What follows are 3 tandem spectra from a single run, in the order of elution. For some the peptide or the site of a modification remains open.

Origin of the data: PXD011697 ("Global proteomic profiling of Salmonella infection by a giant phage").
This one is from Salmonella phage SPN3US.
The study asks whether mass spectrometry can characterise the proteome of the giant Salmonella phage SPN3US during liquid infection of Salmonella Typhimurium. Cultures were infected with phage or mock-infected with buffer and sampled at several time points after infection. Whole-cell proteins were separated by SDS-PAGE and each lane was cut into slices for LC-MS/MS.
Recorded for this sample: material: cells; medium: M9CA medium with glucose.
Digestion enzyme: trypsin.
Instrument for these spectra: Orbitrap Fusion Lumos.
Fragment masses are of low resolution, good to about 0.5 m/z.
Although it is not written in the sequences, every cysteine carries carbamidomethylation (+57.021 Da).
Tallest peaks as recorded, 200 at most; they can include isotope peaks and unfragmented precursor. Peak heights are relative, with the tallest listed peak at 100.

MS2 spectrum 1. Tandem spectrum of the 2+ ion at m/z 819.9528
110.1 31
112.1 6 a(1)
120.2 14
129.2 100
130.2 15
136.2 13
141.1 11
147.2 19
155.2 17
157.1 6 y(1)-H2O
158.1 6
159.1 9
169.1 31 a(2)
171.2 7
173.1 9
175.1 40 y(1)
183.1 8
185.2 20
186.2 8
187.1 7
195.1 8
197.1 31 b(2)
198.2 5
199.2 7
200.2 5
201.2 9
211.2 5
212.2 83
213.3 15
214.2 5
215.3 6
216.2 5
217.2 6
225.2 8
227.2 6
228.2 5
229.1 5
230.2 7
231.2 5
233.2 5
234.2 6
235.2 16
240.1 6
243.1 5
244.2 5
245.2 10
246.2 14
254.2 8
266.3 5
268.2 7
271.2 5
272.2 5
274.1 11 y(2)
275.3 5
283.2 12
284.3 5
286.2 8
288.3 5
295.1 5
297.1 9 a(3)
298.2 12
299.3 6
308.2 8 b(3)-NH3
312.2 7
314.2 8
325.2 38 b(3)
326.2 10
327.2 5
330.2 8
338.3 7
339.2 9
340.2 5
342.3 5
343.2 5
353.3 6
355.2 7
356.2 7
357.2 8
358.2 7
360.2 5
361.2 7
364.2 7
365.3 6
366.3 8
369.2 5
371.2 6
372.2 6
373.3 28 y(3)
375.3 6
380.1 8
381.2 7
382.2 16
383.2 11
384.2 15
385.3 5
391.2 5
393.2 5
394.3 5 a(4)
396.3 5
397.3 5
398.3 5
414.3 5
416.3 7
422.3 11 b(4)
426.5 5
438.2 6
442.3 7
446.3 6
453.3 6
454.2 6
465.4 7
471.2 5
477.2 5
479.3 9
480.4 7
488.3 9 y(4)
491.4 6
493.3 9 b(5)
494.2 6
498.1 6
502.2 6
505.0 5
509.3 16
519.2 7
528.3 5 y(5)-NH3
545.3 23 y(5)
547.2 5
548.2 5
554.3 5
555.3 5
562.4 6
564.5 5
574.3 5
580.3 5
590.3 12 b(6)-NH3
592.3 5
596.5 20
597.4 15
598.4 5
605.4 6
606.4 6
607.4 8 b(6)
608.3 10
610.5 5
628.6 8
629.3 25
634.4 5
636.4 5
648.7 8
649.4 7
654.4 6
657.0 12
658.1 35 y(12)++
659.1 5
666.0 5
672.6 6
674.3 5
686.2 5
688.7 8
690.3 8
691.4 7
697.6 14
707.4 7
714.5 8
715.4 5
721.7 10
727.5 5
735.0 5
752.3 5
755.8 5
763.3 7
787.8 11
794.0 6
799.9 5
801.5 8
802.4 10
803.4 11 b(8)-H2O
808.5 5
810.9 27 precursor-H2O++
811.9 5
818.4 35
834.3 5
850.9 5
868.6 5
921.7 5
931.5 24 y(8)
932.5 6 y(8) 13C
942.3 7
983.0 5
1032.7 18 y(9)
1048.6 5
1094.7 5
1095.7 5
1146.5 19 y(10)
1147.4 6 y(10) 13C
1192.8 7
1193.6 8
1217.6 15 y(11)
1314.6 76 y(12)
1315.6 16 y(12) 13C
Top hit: [+26.0157]-LGKPANTICIGDVVR, 0.85
Share of listed intensity explained: 27%; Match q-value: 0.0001

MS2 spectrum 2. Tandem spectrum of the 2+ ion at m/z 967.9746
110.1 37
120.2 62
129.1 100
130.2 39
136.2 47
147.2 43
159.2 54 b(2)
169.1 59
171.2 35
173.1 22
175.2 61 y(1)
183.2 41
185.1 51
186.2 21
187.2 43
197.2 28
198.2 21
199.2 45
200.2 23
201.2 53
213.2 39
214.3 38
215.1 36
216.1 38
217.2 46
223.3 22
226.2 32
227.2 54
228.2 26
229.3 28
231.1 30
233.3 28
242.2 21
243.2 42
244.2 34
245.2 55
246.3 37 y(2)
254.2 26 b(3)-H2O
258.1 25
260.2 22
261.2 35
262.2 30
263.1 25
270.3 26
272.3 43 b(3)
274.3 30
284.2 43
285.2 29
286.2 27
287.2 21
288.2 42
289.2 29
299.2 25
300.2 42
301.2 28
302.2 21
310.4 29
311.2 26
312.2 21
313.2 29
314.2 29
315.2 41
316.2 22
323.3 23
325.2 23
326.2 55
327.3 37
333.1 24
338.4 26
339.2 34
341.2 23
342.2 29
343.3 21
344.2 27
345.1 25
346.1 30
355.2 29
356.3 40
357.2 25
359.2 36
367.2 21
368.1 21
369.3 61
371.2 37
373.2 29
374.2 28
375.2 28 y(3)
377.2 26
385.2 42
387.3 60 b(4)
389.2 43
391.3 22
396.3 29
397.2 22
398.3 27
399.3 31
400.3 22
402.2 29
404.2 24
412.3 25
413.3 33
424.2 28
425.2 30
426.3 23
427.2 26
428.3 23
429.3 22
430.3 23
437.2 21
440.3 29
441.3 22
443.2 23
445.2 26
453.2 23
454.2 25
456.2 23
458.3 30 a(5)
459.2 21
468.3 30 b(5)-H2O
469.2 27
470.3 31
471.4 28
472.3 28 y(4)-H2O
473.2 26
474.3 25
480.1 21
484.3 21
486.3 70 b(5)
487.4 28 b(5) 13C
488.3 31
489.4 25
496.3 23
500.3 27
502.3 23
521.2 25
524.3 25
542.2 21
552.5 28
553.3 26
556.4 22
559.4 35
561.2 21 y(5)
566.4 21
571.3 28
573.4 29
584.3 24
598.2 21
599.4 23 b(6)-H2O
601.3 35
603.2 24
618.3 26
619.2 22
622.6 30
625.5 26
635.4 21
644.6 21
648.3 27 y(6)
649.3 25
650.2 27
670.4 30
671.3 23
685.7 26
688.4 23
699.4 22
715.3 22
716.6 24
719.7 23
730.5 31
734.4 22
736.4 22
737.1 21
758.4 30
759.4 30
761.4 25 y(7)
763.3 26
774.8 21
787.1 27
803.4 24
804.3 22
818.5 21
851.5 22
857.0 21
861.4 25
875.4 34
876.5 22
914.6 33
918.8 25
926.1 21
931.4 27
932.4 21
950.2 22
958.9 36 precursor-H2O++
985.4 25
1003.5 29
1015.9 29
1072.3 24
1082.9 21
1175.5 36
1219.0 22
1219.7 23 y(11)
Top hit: TGLDVMVTN[+0.9840]ELLSADEAR, 0.65; else TGLDVMVTNELLSADEAR selected as M+1, 0.10
Deamidation and a 13C precursor both add about 1 Da.

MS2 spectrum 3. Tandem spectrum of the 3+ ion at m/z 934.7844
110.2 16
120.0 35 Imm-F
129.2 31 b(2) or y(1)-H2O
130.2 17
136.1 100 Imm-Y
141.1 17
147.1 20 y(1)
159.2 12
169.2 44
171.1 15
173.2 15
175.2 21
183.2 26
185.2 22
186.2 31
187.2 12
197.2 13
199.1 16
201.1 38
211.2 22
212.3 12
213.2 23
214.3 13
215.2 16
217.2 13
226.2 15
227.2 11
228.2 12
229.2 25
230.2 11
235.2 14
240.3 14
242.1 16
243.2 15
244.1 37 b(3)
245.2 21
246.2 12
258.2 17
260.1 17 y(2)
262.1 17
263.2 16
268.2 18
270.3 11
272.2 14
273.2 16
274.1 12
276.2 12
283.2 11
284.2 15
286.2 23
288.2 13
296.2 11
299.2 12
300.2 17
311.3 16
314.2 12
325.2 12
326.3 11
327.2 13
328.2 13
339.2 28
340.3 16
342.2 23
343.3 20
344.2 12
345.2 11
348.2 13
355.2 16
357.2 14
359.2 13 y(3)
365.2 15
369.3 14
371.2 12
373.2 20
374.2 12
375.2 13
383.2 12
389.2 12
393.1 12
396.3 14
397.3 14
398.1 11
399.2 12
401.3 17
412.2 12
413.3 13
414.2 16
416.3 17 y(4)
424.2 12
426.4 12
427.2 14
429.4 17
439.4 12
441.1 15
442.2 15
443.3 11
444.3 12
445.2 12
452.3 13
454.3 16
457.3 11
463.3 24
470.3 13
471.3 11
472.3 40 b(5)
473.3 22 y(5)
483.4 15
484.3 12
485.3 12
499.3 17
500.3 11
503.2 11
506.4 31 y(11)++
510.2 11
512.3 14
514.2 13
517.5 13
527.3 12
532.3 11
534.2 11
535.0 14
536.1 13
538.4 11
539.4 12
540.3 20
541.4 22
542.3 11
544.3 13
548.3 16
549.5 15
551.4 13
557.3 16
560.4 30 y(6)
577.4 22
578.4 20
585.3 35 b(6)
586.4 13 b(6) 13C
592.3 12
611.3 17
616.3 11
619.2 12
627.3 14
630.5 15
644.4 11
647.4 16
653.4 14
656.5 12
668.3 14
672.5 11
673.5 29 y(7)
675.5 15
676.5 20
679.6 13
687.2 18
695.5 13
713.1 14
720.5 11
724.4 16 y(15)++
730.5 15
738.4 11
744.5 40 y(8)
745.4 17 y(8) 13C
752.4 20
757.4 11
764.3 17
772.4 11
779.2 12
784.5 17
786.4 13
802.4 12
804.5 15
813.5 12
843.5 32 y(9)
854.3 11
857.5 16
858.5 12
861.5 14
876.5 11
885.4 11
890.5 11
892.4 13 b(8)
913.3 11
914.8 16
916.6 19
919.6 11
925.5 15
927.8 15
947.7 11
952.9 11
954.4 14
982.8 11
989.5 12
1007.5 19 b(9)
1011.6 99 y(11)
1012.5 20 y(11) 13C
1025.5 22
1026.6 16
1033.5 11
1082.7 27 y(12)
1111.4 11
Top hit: AGDEVICFDPSYDSYAPAVALSGGVLK selected as M+1, 0.99
Elemental formula: C125H189N29O42S; Share of listed intensity explained: 22%; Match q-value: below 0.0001